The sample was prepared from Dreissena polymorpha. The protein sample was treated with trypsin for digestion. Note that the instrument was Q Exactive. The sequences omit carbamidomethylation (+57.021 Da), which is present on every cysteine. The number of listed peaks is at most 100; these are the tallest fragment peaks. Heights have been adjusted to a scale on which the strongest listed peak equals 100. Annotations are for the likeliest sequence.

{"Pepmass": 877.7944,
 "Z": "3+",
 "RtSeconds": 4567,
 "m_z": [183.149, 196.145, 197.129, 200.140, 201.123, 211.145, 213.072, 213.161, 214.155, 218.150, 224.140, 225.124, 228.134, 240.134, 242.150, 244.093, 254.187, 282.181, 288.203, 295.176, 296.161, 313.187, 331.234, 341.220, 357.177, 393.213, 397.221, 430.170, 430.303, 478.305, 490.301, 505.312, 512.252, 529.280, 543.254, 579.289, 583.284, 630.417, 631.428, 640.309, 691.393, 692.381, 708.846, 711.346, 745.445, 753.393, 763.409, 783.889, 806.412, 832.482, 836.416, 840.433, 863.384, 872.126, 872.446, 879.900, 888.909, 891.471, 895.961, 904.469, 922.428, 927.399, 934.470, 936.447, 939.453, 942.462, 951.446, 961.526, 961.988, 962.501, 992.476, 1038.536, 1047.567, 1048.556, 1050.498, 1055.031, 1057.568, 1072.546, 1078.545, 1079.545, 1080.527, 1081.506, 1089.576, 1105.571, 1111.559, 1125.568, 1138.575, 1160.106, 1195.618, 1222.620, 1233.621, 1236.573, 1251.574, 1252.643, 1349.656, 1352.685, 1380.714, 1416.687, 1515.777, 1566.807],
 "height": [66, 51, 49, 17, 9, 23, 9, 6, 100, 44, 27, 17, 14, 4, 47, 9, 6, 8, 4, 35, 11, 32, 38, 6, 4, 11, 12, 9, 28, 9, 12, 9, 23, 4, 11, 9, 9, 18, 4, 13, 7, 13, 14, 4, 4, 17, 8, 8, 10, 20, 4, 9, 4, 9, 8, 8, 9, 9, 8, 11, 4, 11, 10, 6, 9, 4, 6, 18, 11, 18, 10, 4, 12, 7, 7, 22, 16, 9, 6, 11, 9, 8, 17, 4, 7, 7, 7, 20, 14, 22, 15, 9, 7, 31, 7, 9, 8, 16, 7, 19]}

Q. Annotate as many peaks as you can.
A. 218.150 = y(2), 331.234 = y(3), 430.303 = y(4), 630.417 = y(6), 745.445 = y(7), 832.482 = y(8), 961.526 = y(9), 1089.576 = y(10), 1252.643 = y(11), 1380.714 = y(12), 1566.807 = y(14), 783.889 = y(14)(2+), 840.433 = y(15)(2+), 904.469 = y(16)(2+), 961.988 = y(17)(2+), 1055.031 = y(18)(2+), 1111.559 = y(19)(2+), 1160.106 = y(20)(2+), 1195.618 = y(21)(2+), 242.150 = b(2), 313.187 = b(3), 200.140 = y(2)-H2O, 201.123 = y(2)-NH3, 1072.546 = y(10)-NH3, 895.961 = y(16)-NH3(2+), 224.140 = b(2)-H2O, 225.124 = b(2)-NH3, 295.176 = b(3)-H2O, 296.161 = b(3)-NH3, 393.213 = b(4)-NH3, 505.312 = b(5)-H2O, 691.393 = b(6)-H2O, 692.381 = b(6)-NH3, 806.412 = b(7)-H2O, 934.470 = b(8)-H2O, 1047.567 = b(9)-H2O, 1048.556 = b(9)-NH3, 1105.571 = b(10)-NH3, 1233.621 = b(11)-H2O, 992.476 = b(17)-H2O(2+), 214.155 = a(2), 872.126 = prec-NH3(3+), 183.149 = PI-CO internal, 211.145 = PI internal, 213.161 = IV internal, 244.093 = DQ internal, 282.181 = IAP internal, 357.177 = DQL internal, 397.221 = PIW internal, 430.170 = WDQ internal, 512.252 = PIWD internal, 543.254 = IWDQ internal, 640.309 = PIWDQ internal, 753.393 = PIWDQL internal

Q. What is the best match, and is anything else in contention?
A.
- QIAPIWDQLGEKYQESDSIVIAK, probability 99%

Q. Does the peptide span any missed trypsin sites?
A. The number of missed sites is 1: after K12.

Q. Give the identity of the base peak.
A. The peak at m/z 214.155 is assigned to a(2), which represents the first 2 residues (QI), charge 1+, minus CO.

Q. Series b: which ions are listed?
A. b2 and b3.

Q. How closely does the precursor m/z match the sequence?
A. A theoretical m/z of 877.7937 puts the error at +0.8 ppm.